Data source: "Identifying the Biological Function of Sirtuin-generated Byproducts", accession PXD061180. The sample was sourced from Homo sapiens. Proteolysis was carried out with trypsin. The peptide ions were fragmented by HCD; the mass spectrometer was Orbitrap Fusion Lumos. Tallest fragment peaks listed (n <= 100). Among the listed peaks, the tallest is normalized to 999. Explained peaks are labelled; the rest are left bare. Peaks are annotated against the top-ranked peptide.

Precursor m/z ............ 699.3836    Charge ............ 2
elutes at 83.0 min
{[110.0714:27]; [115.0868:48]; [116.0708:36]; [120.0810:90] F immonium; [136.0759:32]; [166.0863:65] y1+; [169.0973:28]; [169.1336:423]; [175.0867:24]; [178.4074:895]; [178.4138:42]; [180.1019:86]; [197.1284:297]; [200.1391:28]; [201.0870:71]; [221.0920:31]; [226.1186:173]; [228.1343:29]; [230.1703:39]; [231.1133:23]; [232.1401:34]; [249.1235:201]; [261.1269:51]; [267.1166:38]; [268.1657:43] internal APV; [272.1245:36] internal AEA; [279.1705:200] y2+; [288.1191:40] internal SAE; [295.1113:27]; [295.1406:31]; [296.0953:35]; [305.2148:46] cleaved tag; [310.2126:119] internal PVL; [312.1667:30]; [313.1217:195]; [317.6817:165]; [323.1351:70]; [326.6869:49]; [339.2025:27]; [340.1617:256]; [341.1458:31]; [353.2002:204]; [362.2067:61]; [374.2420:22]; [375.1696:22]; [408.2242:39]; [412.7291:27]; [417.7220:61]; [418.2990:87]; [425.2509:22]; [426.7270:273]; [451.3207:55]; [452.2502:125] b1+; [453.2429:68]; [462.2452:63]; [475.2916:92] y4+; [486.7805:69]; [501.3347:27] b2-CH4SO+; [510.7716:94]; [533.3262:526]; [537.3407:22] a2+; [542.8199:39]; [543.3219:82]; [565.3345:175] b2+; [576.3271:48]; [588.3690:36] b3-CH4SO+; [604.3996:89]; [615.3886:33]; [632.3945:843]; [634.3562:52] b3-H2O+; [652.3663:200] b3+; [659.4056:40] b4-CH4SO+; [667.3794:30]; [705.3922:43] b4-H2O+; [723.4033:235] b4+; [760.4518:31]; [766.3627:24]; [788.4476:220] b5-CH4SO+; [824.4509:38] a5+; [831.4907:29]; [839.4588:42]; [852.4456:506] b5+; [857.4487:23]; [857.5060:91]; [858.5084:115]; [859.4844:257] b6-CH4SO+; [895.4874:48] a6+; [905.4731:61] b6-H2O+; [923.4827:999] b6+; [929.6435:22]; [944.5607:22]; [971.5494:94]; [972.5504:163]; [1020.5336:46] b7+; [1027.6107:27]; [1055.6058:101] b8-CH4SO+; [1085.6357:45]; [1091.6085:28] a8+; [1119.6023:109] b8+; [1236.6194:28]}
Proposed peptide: [TMTpro]-M[Oxidation]ISAEAPVLF [very likely]
Mods: a TMTpro tag on the N-terminus and oxidation on M1
Chemical formula: C58[13C]7H105N11[15N]2O18S
Theoretical neutral mass: 1396.7597 Da
Matched intensity: 36%
Bond coverage: 9 of 9
Protein: Nuclear transcription factor Y subunit gamma (NFYC, Q13952)
Order not fixed by the main ion series: none